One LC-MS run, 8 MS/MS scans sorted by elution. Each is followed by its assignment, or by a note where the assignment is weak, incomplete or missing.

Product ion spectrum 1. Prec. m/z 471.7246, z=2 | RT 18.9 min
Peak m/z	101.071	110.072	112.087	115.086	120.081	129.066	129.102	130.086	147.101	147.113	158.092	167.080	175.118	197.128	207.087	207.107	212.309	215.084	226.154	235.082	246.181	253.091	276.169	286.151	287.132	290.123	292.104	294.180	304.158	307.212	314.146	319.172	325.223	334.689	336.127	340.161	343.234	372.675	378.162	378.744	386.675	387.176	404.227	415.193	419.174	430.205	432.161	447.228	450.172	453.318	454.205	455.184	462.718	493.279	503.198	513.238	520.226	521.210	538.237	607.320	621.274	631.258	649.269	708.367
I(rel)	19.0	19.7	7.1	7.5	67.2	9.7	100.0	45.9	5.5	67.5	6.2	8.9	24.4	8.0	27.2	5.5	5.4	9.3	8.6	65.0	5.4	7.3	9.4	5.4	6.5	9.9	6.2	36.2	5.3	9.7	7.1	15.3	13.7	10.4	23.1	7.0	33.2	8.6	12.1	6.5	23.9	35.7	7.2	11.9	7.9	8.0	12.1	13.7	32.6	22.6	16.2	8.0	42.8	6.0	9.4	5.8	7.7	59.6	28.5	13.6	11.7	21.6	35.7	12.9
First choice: D(-18.01)HTNAQFK (confidence 90%)
Share of listed intensity explained: 64% | Protein: NADH dehydrogenase [ubiquinone] iron-sulfur protein 3, mitochondrial (Ndufs3, Q9DCT2) | Measured neutral mass: 941.435 Da | Order not shown by the fragments: D1-H2
Explained peaks:
y1-18	129.102
y1	147.113
Imm-F	120.081
b2	235.082
b5	521.210
y1-17	130.086
prec-18^2	462.718
y2	294.180
b6	649.269
b4	450.172
a2	207.087
b3	336.127
b6-18	631.258
Imm-H	110.072
Imm-Q	101.071
y5	607.320
y6	708.367
b4-18	432.161
int. TNAQ	415.193
a6	621.274
b5-18	503.198
y2-18	276.169
y3-18	404.227
int. NAQ	314.146
int. TNA	287.132
y4	493.279

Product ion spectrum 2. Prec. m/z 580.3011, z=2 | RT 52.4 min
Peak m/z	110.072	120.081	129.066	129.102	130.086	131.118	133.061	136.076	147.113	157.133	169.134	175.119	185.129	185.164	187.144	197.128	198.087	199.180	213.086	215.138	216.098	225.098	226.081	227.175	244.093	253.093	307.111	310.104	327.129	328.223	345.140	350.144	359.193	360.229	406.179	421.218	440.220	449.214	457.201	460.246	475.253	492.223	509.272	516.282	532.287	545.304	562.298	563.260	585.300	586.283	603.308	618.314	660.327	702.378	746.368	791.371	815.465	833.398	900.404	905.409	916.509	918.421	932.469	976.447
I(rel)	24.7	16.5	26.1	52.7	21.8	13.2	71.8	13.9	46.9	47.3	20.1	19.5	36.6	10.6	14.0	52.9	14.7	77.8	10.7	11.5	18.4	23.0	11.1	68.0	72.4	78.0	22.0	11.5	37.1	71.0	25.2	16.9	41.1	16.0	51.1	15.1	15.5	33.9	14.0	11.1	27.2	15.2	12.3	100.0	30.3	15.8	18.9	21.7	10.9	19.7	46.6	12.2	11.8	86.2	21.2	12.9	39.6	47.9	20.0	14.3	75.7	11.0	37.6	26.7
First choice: N(+0.98)QTLVQDNVK (confidence 85%); NQ(+0.98)TLVQDNVK (confidence 15%)
Positional isomers that this scan does not fully resolve.
Share of listed intensity explained: 30% | Protein: Aquaporin-1 (Aqp1, Q02013) | Measured neutral mass: 1158.588 Da | Order not shown by the fragments: N1-Q2, D7-V9
Explained peaks, assuming the first:
y6	702.378
y8	916.509
b2	244.093
y1-18	129.102
y1	147.113
y5	603.308
y7	815.465
b3-18	327.129
y4	475.253
b3	345.140
y1-17	130.086
y5-17	586.283
a2	216.098
int. VQDN	457.201
b2-18	226.081
y5-18	585.300

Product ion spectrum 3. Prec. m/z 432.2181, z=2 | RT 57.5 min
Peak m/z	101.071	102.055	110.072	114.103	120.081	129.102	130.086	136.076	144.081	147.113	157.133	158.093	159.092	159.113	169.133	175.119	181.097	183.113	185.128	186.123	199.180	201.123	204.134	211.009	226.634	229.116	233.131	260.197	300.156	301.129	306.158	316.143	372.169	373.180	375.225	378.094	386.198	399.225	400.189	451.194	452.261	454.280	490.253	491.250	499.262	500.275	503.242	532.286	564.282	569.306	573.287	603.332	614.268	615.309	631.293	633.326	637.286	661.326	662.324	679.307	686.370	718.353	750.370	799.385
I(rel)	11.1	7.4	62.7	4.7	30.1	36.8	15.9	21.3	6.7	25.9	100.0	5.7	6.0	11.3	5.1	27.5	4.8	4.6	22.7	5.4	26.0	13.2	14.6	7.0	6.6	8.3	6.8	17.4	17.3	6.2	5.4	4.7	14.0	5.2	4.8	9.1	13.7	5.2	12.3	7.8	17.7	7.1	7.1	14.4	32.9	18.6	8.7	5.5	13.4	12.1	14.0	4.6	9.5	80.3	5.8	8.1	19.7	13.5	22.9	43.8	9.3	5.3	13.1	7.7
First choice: ALDLT(+27.99)M(+15.99)R (confidence 90%)
Share of listed intensity explained: 31% | Protein: Cytochrome b-c1 complex subunit 7 (Uqcrb, Q9D855) | Measured neutral mass: 862.422 Da | Order not shown by the fragments: A1-L2, T5-M6
Explained peaks:
a2	157.133
y5-64	615.309
y5	679.307
y1	175.119
b2	185.128
b3	300.156
y4	564.282
y3	451.194
y1-17	158.093

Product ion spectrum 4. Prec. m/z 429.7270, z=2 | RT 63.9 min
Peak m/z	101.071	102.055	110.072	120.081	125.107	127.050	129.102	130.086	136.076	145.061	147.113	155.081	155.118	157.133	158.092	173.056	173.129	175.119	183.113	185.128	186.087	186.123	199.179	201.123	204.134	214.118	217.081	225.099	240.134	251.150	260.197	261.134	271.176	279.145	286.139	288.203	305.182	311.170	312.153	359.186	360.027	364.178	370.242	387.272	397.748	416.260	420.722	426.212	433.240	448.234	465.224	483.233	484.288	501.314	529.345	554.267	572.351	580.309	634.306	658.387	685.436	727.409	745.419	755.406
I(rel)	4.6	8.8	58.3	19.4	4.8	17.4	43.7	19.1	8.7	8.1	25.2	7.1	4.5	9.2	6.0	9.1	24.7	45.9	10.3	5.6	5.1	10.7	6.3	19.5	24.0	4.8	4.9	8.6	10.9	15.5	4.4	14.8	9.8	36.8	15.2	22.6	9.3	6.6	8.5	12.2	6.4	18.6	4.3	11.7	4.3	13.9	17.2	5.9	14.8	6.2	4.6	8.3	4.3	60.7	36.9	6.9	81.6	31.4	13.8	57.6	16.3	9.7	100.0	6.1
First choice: (+27.99)-IHFGATGK (confidence 90%)
Share of listed intensity explained: 33% | Measured neutral mass: 857.439 Da | Order not shown by the fragments: none
Explained peaks:
Imm-H	110.072
y1-18	129.102
b2	279.145
y6	580.309
y1	147.113
y2	204.134
Imm-F	120.081
y1-17	130.086
prec-18^2	420.722
a2	251.150
y5	433.240
b2-18	261.134
y7^2	359.186
y2-18	186.123
y3	305.182
b4	483.233
b5	554.267
b3	426.212
b4-18	465.224

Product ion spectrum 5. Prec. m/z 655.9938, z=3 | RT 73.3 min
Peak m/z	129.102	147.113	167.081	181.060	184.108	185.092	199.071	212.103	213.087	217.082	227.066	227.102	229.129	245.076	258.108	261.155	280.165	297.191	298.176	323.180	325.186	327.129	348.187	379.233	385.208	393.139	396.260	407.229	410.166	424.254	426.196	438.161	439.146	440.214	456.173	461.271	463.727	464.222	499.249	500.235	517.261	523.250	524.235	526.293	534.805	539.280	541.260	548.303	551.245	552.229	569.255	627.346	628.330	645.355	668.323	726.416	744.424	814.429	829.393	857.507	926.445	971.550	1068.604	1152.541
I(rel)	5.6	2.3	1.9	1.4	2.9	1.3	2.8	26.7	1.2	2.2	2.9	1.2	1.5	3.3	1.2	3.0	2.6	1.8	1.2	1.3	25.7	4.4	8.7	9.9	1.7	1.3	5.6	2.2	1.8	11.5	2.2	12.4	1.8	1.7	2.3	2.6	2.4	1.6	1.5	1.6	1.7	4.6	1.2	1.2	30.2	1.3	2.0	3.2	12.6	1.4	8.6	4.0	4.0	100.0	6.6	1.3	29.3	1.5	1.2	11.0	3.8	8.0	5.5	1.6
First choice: (+27.99)-TQSVLKEPEPTDTTTYK (confidence 25%); TQS(+27.99)VLKEPEPTDTTTYK (confidence 10%); another sequence or form (confidence 65%)
Positional isomers that this scan does not fully resolve.
Measured neutral mass: 1964.960 Da
Explained peaks, assuming the first:
b12-18^2	668.323
y1-18	129.102
b3-18	327.129
y8	926.445
y8^2	463.727
y1	147.113
b4-18	426.196
y10	1152.541
b7	814.429
b5-18	539.280
b2	258.108
y7	829.393

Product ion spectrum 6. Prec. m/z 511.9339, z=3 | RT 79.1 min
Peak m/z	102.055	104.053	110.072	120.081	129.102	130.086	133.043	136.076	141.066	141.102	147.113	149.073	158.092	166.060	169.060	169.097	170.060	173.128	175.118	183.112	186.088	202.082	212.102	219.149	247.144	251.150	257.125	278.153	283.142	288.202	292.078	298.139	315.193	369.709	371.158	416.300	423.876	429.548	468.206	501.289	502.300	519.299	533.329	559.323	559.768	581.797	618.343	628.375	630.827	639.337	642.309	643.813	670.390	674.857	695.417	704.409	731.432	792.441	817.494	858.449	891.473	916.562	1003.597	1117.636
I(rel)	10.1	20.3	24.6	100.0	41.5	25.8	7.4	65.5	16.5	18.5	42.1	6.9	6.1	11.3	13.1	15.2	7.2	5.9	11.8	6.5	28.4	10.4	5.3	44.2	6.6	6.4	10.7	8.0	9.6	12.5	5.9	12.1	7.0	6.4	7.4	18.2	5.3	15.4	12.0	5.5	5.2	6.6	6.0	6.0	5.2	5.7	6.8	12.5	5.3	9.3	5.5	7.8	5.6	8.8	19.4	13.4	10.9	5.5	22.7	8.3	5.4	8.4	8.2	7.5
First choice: ANAC(+57.02)NSVIK(+57.02)QLMK (confidence 90%)
Share of listed intensity explained: 34% | Protein: Sarcoplasmic/endoplasmic reticulum calcium ATPase 2 (Atp2a2, O55143) | Measured neutral mass: 1532.780 Da | Order not shown by the fragments: A1-N2, Q10-L11
Explained peaks:
y1	147.113
y1-18	129.102
b2	186.088
y1-17	130.086
y6	817.494
Imm-M	104.053
y5	704.409
b2-17	169.060
b3	257.125
y10^2	639.337
y11^2	674.857
y7	916.562
y8	1003.597
y2	278.153
y9	1117.636
Imm-C(cam)	133.043
y4	519.299
a2	158.092
y9^2	559.323
y10-17^2	630.827
y8^2	502.300

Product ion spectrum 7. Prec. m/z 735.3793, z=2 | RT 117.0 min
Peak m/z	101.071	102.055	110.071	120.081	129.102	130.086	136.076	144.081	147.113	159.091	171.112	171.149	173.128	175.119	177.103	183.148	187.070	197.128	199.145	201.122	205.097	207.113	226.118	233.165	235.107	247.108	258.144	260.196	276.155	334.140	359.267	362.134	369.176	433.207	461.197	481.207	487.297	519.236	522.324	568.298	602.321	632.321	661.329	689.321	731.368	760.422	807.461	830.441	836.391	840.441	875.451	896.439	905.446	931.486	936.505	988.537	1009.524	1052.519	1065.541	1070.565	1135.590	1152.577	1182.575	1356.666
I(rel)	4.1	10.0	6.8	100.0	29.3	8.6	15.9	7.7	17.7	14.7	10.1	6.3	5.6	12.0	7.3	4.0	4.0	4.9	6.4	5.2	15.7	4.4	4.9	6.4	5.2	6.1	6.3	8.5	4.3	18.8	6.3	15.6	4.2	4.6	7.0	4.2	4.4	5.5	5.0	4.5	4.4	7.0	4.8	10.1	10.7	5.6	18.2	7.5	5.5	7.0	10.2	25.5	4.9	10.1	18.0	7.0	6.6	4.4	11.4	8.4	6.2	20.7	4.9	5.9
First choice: LGFSEEGS(+27.99)LYVLK (confidence 85%); another sequence or form (confidence 15%)
Share of listed intensity explained: 44% | Protein: Calsequestrin-2 (Casq2, O09161) | Measured neutral mass: 1468.744 Da | Order not shown by the fragments: G7-L9
Explained peaks:
Imm-F	120.081
y1-18	129.102
y10	1152.577
y7	807.461
y8	936.505
y1	147.113
Imm-Y	136.076
y9	1065.541
b2	171.112
Imm-E	102.055
y1-17	130.086
y2	260.196
y3	359.267
y12	1356.666
y4	522.324

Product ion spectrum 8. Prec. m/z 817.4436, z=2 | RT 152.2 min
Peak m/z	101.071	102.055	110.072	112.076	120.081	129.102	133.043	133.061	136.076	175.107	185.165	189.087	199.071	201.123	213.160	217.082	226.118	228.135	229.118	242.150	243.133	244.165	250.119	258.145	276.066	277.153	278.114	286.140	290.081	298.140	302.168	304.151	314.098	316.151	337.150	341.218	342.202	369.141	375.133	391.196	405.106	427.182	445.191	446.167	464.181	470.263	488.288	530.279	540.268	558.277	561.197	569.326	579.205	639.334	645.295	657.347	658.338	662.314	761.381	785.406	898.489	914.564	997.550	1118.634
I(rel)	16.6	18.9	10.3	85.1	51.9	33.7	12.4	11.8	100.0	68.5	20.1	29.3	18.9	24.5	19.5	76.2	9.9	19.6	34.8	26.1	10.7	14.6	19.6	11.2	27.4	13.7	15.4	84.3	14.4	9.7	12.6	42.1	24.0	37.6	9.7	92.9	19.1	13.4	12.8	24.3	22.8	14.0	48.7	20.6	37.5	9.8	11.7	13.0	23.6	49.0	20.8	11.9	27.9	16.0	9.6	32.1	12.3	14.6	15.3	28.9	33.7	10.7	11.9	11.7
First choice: (+27.99)-SSELAAALLSVFLER (confidence 15%); SS(+27.99)ELAAALLSVFLER (confidence 5%); S(+27.99)SELAAALLSVFLER (confidence 5%); another sequence or form (confidence 75%)
Positional isomers that this scan does not fully resolve.
Measured neutral mass: 1632.873 Da
Explained peaks, assuming the first:
Imm-F	120.081
b4	445.191
b3-18	314.098
Imm-E	102.055
b4-18	427.182

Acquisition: The sample comes from Mus musculus. Label-free quantitative proteomics of integral membrane fractions from brain and other organs of adult wild-type mice, used to compare the abundance of calcium transport systems (PMCA, NCX, SERCA) across tissues. There is one run per tissue. Experimental condition: genotype: wild type; material: heart; extract: integral membrane fraction (carbonate-extracted); time: adult. Digestion protease: trypsin.